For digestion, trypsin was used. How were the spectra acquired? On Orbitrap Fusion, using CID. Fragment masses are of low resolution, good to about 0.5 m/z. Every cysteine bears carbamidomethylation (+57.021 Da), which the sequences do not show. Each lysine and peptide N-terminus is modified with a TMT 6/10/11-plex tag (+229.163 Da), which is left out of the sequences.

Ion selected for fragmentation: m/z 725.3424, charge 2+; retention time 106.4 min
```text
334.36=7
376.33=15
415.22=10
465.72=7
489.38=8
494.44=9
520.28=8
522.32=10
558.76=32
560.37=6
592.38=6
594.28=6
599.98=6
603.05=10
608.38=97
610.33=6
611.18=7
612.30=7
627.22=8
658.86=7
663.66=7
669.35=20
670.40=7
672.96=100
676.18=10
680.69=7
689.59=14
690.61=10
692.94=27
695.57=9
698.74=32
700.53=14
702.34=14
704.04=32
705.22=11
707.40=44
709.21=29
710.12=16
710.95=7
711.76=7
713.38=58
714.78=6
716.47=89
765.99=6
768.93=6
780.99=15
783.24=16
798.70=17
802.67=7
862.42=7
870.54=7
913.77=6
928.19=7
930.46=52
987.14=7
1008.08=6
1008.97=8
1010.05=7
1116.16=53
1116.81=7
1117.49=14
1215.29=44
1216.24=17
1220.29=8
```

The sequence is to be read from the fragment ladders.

The precursor at m/z 725.3424, charge 2+, has a neutral mass of 1448.670 Da.

b ions in order from the N-terminus, measured from a proton (1.007):
b2 522.32: +521.31 = a gap consistent with E + Y, after taking off the terminal +229.16
b3 669.35: +147.03 = F
b(n) 783.24: +113.89 = possibly N, or G + G
b(n) 930.46: +147.22 = F
b(n) 987.14: +56.68 = G
b(n) 1116.16: +129.02 = E
b(n) 1215.29: +99.13 = V
MH+ - H2O - last b ion: 216.38 = a gap consistent with D + T, or E + S

Putting the steps together: (521.31 Da)F(113.89 Da)FGEV(216.38 Da). This is not a full sequence.

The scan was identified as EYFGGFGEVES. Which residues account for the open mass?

521.31 Da is [TMT6plex]-EY, whose residues add up to 521.269.
113.89 Da is GG, whose residues add up to 114.043.
216.38 Da is ES, whose residues add up to 216.075.
The peptide's calculated mass is 1448.666 Da.

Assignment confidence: 99%
Explained peaks:
522.32 b2
669.35 b3
670.40 b3 iso1
716.47 p-H2O^2
780.99 y8
783.24 b5
928.19 y9
930.46 b6
987.14 b7
1116.16 b8
1215.29 b9
1216.24 b9 iso1